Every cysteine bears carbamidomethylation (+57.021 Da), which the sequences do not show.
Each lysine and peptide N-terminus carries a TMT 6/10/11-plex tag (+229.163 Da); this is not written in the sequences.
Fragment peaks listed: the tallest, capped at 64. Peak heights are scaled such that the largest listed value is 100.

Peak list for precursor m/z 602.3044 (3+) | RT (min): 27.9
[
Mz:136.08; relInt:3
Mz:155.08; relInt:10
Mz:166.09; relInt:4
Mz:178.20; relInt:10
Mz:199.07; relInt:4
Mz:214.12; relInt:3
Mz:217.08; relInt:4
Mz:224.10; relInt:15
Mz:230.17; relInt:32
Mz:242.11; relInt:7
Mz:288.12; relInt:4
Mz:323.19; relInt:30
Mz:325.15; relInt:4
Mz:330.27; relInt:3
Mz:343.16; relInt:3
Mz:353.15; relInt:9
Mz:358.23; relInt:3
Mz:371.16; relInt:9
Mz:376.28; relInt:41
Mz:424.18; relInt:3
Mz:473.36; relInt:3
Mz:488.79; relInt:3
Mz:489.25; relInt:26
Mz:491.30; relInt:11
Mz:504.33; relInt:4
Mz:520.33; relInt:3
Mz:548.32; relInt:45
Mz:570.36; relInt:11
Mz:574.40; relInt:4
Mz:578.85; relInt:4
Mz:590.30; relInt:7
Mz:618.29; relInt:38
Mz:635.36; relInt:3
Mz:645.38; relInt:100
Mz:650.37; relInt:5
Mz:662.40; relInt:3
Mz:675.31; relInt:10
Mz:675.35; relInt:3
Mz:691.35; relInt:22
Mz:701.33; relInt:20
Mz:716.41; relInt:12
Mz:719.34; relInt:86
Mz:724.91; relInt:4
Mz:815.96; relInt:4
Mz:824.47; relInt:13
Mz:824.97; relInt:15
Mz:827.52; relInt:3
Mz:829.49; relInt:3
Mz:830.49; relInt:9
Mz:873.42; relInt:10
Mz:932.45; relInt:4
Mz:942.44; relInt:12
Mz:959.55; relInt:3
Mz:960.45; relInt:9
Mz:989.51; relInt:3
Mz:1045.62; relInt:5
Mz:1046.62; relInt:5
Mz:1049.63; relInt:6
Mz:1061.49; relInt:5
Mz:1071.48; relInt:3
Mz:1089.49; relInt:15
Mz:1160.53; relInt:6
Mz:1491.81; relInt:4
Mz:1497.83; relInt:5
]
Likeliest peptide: SGDETPGSEAPGDK 0.99
Chemical formula: C69[13C]8H123N17[15N]2O30
Mass error: +1.2 ppm
Matched intensity: 77%
Cleavages seen: 11 of 13
Neutral mass: 1803.891 Da
Residues the ladder does not order: S1-D3
Ions assigned: 376.28 y1 | 491.30 y2 | 548.32 y3 | 645.38 y4 | 323.19 y4 2+ | 716.41 y5 | 989.51 y8 | 489.25 b3 | 618.29 b4 | 719.34 b5 | 873.42 b7 | 960.45 b8 | 1089.49 b9 | 1160.53 b10 | 701.33 b5-H2O | 942.44 b8-H2O | 1071.48 b9-H2O | 590.30 a4 | 691.35 a5 | 932.45 a8 | 1061.49 a9 | 155.08 internal PG | 199.07 internal SE-H2O | 217.08 internal SE | 224.10 internal PGS-H2O | 242.11 internal PGS | 288.12 internal SEA | 343.16 internal TPGS | 371.16 internal PGSE | 230.17 intact tag

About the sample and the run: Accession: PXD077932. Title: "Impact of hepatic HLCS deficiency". The sample originates from Mus musculus. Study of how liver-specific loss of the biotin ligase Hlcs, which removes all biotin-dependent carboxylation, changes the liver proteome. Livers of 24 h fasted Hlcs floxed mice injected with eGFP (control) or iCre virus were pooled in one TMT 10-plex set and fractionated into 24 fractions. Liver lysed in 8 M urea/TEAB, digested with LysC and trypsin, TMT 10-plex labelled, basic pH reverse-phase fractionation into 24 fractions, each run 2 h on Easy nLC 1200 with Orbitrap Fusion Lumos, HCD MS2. Experimental condition: run type: fraction series; material: liver; genotype: Hlcs floxed; time: 24 h fasted; tmt mix: eGFP-injected control and iCre-injected Hlcs liver knockout; fraction: 3. The digest was prepared with trypsin. Setup: Orbitrap Fusion Lumos, HCD.